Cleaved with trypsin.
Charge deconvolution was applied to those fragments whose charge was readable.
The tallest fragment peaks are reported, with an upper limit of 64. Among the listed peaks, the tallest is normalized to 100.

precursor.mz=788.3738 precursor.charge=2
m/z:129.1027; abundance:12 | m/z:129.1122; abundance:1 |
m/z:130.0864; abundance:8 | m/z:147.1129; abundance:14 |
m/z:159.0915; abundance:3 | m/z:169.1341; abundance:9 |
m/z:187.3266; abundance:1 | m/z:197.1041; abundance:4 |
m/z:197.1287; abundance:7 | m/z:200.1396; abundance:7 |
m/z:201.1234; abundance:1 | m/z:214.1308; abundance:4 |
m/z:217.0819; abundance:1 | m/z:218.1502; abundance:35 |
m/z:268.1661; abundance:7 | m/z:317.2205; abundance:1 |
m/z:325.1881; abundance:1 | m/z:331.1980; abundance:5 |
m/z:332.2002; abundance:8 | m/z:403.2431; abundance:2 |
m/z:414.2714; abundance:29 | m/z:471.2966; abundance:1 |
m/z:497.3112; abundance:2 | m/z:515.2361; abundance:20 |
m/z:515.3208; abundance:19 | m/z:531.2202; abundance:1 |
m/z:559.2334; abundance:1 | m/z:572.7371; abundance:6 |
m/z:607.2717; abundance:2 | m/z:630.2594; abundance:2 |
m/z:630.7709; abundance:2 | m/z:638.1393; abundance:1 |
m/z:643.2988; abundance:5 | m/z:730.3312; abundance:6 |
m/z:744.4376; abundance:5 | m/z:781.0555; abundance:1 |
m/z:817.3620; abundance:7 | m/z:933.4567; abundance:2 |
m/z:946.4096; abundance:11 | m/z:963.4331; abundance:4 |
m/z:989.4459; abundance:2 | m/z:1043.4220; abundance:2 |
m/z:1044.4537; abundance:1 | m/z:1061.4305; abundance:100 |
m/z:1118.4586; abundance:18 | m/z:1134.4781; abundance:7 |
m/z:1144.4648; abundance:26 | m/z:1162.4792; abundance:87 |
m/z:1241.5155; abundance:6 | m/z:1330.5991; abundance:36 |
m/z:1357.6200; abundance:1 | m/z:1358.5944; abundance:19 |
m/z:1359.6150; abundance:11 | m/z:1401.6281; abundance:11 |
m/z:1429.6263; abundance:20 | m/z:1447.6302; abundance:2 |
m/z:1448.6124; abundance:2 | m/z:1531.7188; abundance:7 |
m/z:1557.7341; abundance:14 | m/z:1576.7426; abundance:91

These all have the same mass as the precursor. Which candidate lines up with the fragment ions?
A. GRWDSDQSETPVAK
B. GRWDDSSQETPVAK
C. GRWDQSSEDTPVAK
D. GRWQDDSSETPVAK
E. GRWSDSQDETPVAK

Option C.

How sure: 99%
Peak annotations: 147.1129 y1+ +K; 218.1502 y2+ +A; 317.2205 y3+ +V; 414.2714 y4+ +P; 515.3208 y5+ +T; 933.4567 y9+; 214.1308 b2+ +GR; 515.2361 b4+ +WD; 643.2988 b5+ +Q; 730.3312 b6+ +S; 817.3620 b7+ +S; 946.4096 b8+ +E; 1061.4305 b9+ +D; 531.2202 b9++; 1162.4792 b10+ +T; 630.2594 b11++ +P; 1358.5944 b12+ +V; 1429.6263 b13+ +A; 129.1027 y1-H2O+; 130.0864 y1-NH3+; 200.1396 y2-H2O+; 201.1234 y2-NH3+; 497.3112 y5-H2O+; 197.1041 b2-NH3+; 1043.4220 b9-H2O+; 1144.4648 b10-H2O+; 572.7371 b10-H2O++; 1241.5155 b11-H2O+; 1134.4781 a10+; 1330.5991 a12+; 169.1341 int. PV-CO; 197.1287 int. PV; 217.0819 int. SE; 268.1661 int. PVA; 129.1122 immonium R; 159.0915 immonium W